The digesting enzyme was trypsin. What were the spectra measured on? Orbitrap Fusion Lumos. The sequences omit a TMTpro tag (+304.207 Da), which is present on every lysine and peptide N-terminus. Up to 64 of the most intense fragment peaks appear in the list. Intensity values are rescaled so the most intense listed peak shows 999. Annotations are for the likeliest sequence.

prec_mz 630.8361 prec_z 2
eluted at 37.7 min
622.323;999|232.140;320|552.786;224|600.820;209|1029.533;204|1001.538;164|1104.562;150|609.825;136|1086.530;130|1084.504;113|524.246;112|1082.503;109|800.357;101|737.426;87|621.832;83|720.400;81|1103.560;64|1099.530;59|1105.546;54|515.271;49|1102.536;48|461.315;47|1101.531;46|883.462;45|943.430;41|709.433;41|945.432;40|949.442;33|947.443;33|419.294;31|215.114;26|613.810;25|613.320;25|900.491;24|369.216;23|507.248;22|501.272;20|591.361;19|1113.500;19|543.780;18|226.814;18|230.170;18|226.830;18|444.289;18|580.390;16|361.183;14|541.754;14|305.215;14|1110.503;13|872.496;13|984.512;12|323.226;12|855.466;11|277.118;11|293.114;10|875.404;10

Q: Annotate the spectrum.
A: 232.14 -> y2; 361.18 -> y3; 524.25 -> y4; 800.36 -> y6; 461.32 -> b1; 737.43 -> b3; 900.49 -> b4; 1029.53 -> b5; 515.27 -> b5++; 543.78 -> b6++; 215.11 -> y2-NH3; 591.36 -> b2-NH3; 720.40 -> b3-NH3; 883.46 -> b4-NH3; 580.39 -> a2; 709.43 -> a3; 872.50 -> a4; 1001.54 -> a5; 621.83 -> parent-H2O++; 622.32 -> parent-NH3++; 277.12 -> int FE; 293.11 -> int EY; 305.22 -> cleaved tag

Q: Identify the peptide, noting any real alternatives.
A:
  RFEYEGR [95%]

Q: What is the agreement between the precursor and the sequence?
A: By calculation the m/z is 630.8364, which means an error of -0.5 ppm.

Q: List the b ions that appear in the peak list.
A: b1, b3, b4, b5 and b6.

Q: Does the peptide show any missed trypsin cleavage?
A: Count: 1. Location: after R1.